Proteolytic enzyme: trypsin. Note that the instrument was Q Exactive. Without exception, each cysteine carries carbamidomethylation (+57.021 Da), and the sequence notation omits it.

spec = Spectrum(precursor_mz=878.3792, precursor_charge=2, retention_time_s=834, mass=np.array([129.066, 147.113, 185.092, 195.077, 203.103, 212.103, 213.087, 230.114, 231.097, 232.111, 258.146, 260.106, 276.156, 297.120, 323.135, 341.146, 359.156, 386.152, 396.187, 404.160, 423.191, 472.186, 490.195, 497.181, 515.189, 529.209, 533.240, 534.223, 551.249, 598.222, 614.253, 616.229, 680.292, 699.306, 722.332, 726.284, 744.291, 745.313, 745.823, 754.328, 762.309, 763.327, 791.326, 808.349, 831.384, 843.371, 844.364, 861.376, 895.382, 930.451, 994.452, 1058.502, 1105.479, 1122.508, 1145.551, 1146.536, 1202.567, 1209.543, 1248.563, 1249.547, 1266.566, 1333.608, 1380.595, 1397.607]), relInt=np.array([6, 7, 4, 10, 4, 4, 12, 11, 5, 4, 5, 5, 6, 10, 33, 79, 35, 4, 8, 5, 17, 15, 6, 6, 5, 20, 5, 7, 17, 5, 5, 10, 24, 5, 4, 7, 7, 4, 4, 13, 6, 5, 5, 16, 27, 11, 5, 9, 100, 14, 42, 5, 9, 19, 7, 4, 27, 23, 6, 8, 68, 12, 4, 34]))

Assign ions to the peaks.
y(1) = 147.113, y(2) = 276.156, y(3) = 423.191, y(4) = 551.249, y(5) = 680.292, y(6) = 808.349, y(7) = 895.382, y(8) = 994.452, y(9) = 1122.508, y(10) = 1209.543, y(11) = 1266.566, y(12) = 1397.607, y(12)^2+ = 699.306, b(2) = 231.097, b(3) = 359.156, b(4) = 490.195, b(7) = 762.309, b(8) = 861.376, y(2)-18 = 258.146, y(4)-18 = 533.240, y(4)-17 = 534.223, y(6)-17 = 791.326, y(7)-64 = 831.384, y(8)-64 = 930.451, y(9)-64 = 1058.502, y(9)-17 = 1105.479, y(10)-64 = 1145.551, y(11)-64 = 1202.567, y(11)-18 = 1248.563, y(11)-17 = 1249.547, y(12)-64 = 1333.608, y(13)-18^2+ = 754.328, b(2)-18 = 213.087, b(3)-18 = 341.146, b(4)-18 = 472.186, b(5)-18 = 529.209, b(7)-18 = 744.291, b(8)-18 = 843.371, a(2) = 203.103, int. TQ-18 = 212.103, int. TQ = 230.114, int. QM-28 = 232.111, int. QM = 260.106, int. QMGS = 404.160, b(8)-18 M+1 = 844.364, y(10)-64 M+1 = 1146.536

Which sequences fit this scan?
ETQMGSQVSQEQM[Oxidation]EK - high, 99%